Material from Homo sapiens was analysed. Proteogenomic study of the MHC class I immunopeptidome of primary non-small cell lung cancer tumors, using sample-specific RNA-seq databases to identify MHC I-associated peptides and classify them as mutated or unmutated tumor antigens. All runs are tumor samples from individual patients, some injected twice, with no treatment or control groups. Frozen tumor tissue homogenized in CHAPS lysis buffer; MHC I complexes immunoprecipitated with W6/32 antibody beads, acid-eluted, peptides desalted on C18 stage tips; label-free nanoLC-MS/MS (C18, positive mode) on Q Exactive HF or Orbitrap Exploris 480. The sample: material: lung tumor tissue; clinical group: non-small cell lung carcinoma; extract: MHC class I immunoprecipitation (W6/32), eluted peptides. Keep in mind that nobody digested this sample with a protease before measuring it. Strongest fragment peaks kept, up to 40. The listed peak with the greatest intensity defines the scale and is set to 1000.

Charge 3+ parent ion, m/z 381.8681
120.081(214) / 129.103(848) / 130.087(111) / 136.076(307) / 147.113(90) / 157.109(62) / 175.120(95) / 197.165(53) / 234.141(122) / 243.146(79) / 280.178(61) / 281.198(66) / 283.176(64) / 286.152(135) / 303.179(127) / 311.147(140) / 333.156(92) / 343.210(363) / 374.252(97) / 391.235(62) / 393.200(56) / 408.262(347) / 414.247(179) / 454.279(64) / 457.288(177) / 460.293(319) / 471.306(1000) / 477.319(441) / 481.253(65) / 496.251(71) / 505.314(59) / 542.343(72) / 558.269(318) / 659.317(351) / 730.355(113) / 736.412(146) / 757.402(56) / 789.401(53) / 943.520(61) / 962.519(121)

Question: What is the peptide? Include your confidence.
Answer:
#1 REKATGRYY [99%]

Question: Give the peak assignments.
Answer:
136.08 imm Y
234.14 b4-H2O++
243.15 b4++
286.15 b2+
414.25 b3+
558.27 y4+
659.32 y5+
730.36 y6+
962.52 b8+

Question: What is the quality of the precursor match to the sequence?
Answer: theoretical_mz=381.8684; error=-0.7 ppm.

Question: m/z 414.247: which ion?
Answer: That's b3+ at m/z 414.247, in other words the first 3 residues (REK), charge 1+.

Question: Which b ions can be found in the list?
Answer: b2, b3, b4 and b8.